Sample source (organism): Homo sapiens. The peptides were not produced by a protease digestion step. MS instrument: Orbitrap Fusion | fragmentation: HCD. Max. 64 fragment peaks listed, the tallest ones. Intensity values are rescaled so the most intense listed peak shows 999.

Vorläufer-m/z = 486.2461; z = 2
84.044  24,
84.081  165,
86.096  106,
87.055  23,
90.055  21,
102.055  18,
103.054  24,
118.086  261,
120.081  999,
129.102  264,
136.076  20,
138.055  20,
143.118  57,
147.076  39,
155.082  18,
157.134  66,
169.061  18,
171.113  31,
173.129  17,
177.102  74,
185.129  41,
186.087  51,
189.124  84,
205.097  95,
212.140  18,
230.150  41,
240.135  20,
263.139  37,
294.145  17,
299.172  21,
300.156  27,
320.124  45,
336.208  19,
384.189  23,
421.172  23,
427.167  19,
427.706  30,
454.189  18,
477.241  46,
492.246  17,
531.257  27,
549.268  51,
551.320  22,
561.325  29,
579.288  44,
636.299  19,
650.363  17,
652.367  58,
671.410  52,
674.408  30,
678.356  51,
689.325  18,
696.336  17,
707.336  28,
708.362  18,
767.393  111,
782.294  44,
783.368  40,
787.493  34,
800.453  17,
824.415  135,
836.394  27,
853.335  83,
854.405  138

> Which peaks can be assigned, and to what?
ion	m/z
y1	118.086
y2	189.124
y5	551.320
y6	652.367
y7	767.393
y8	824.415
b2	205.097
b3	320.124
b4	421.172
b5	549.268
b6	696.336
b7	783.368
b8	854.405
b8^2+	427.706
y2-H2O	171.113
b5-H2O	531.257
b8-H2O	836.394
a2	177.102
precursor-H2O^2+	477.241
int TK-H2O	212.140
int TK	230.150
int DTKF	492.246
K-NH3 immonium	84.081
F immonium	120.081

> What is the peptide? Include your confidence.
1. FGDTKFSAV | near certain
Probably co-isolated: GQLISVEKV (2+, m/z 486.79): b2 186.087, b3 299.172, y5 561.325, y6 674.408, y7 787.493